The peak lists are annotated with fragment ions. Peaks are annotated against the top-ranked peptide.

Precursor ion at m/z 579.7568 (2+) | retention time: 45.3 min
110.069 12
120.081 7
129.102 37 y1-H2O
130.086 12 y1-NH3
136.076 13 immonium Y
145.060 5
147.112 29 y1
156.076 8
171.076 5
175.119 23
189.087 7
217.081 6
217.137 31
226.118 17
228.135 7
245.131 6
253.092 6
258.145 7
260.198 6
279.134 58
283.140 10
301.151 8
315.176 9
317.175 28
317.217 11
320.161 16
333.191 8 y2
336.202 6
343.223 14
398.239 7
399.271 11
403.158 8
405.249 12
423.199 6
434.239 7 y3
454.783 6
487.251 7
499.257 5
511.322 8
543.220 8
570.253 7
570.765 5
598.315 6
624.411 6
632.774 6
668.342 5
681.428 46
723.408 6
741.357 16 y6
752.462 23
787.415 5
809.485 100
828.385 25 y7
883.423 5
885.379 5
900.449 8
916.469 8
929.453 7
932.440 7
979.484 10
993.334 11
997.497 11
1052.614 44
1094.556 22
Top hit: GGDTSGSYTWK
Certainty: 0.90
Theoretical neutral mass: 1157.4989 Da
Precursor mass error: +0.1 ppm
Protein match: PLAT domain-containing protein (g.17164, A0A1B6EYU3)
Location: 419-429
Measured neutral mass: 1157.499 Da

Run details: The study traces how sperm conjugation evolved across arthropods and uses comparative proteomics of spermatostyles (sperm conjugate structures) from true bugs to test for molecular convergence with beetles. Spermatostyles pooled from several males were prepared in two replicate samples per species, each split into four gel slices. Sample conditions: organism: Cuerna striata; material: spermatostyles (pooled from several males); extract: SDS-PAGE gel slice, in-gel tryptic digest; fraction: gel slice 2. Peptides were produced with trypsin as the protease. Acquired on Orbitrap Fusion Lumos.